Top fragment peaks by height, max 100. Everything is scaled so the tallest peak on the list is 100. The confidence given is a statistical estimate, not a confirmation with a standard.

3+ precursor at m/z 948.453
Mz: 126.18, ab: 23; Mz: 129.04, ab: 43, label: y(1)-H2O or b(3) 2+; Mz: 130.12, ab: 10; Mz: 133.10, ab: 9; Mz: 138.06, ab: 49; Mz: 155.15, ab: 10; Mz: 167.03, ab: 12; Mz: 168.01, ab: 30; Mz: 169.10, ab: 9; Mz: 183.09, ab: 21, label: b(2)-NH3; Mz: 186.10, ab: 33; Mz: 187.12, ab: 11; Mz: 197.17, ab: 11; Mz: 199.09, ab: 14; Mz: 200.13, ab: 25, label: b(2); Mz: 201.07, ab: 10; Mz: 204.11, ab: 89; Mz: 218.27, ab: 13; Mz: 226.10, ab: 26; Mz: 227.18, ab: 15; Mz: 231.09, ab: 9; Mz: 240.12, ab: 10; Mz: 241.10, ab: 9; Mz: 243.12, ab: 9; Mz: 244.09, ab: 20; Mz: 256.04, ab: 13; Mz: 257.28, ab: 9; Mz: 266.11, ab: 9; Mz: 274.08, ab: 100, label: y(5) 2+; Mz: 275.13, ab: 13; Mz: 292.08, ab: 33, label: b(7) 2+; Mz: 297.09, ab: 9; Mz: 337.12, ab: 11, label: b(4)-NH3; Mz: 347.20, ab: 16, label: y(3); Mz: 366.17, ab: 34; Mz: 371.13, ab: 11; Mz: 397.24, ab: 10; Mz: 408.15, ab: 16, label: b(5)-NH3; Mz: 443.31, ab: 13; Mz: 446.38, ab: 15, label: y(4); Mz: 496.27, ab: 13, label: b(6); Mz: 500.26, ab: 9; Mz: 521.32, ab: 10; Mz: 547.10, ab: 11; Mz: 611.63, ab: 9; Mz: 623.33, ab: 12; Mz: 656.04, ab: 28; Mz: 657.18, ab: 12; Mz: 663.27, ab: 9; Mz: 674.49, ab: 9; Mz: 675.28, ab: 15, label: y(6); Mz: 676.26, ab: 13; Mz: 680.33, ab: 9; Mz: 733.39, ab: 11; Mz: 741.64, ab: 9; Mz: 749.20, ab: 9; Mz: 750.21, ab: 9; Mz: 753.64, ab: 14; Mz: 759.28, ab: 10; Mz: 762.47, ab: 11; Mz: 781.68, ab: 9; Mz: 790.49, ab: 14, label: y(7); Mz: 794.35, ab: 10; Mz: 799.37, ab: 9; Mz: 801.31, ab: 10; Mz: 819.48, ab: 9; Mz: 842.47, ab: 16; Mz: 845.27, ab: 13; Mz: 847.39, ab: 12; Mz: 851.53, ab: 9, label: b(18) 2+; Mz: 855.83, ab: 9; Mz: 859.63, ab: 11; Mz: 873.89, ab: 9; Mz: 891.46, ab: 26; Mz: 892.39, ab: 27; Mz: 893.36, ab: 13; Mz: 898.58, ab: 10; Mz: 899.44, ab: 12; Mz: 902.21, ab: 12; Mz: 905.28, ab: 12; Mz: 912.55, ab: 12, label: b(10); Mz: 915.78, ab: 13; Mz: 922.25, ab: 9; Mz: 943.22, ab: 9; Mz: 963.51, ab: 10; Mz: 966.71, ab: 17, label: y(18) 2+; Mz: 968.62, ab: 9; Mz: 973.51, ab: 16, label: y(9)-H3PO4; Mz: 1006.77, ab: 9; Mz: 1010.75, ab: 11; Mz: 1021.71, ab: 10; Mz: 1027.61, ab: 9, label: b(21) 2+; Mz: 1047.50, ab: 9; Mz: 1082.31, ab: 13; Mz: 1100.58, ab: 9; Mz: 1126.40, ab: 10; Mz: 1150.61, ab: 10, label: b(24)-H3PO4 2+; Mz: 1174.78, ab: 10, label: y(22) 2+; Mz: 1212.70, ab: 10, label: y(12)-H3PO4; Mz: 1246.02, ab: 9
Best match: AQGPAASAEEPKPVEAPAANS[Phospho]DQTVTVK, very strong
Formula: C117H192N33O47P | Calculated monoisotopic mass: 2842.3386 Da | Explained intensity: 27% | Taxon: Homo sapiens | Residues the ladder does not order: A1-Q2, G3-A6, A8-E10, P11-A18, A19-S21, T26-K28

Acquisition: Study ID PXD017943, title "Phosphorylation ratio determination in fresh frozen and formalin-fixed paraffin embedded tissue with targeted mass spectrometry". The material is from Homo sapiens. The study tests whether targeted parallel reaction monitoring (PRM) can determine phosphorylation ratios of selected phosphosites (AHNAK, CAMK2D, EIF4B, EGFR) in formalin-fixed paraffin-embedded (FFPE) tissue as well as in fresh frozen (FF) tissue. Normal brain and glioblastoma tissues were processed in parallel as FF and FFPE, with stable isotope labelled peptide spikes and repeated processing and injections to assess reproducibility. Experimental condition: material: fresh frozen brain tissue; clinical group: normal brain. The mass spectrometer was Orbitrap Fusion Lumos. Low-resolution MS/MS; allow 0.5 m/z on fragment masses.